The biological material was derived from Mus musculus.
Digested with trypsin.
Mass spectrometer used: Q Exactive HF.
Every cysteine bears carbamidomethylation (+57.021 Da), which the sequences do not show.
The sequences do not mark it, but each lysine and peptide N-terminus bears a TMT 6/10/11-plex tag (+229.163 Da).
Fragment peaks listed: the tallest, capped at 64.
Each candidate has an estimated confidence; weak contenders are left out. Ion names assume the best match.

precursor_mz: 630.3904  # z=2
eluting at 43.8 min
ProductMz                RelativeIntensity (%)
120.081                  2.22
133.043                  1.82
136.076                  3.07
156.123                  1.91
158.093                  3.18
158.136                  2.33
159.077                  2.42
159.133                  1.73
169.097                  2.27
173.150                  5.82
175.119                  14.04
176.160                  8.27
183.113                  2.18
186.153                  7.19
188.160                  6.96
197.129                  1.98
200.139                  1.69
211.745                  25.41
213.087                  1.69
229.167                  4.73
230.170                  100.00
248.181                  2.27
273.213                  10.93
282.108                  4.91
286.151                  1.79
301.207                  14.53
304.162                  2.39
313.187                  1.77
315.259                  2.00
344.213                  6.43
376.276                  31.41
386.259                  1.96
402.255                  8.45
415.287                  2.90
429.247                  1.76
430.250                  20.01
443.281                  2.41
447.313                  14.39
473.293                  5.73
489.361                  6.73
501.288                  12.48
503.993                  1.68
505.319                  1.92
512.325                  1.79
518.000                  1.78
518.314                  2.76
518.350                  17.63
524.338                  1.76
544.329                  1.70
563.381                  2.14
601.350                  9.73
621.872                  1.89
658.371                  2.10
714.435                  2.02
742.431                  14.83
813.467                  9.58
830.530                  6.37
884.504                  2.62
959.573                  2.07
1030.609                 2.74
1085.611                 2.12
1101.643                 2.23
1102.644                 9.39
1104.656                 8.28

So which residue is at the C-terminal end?
It is lysine (K).

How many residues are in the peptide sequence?
The peptide has 8 residues.

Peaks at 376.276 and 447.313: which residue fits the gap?
Measured gap 71.037 versus residue mass 71.037: a match to alanine (A).

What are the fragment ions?
376.276 [y1], 447.313 [y2], 518.350 [y3], 830.530 [y6], 959.573 [y7], 301.207 [b1], 430.250 [b2], 501.288 [b3], 742.431 [b5], 813.467 [b6], 884.504 [b7], 273.213 [a1], 402.255 [a2], 473.293 [a3], 714.435 [a5], 621.872 [parent-NH3(2+)], 313.187 [internal AQI], 230.170 [tag ion]

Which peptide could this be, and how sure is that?
AEAQIAAK
Est. probability: 99%

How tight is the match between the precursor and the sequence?
The m/z should be 630.3898 in theory, so the error is +0.9 ppm.

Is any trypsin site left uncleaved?
No missed sites.

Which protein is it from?
Aspartate aminotransferase, mitochondrial (Got2, P05202), residues 83 to 90.